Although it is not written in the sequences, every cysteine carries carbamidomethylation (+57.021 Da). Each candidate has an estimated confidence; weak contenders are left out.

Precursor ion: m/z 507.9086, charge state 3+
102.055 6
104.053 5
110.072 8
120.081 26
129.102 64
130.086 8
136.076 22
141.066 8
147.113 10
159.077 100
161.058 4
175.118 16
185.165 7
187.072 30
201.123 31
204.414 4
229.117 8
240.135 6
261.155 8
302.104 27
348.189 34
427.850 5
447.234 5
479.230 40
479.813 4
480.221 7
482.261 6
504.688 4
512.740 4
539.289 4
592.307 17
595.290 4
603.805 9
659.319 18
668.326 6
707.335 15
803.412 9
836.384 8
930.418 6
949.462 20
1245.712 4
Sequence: DAEEKLEDLMSNK
Est. probability: 0.99
PTMs: none
Chemical formula: C62H104N16O26S
Calculated monoisotopic mass: 1520.7028 Da
Error: +0.7 ppm
Share of listed intensity explained: 72%
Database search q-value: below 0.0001
Measured neutral mass: 1520.704 Da
Peak labels:
102.055	immonium E
104.053	immonium M
129.102	y1-H2O
130.086	y1-NH3
147.113	y1
159.077	a2
187.072	b2
201.123	int(DL-CO)
229.117	int(DL)
261.155	y2
348.189	y3
479.230	y4
539.289	y9++
592.307	y5
595.290	y10-NH3++
603.805	y10++
659.319	y11-H2O++
668.326	y11++
707.335	y6
836.384	y7
930.418	b8
949.462	y8

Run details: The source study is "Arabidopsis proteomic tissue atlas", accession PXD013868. The sample comes from Arabidopsis thaliana. Sample details: strain: Columbia-0; genotype: wild type. Cleaved with trypsin. Precursors were fragmented using HCD; instrument: Q Exactive HF.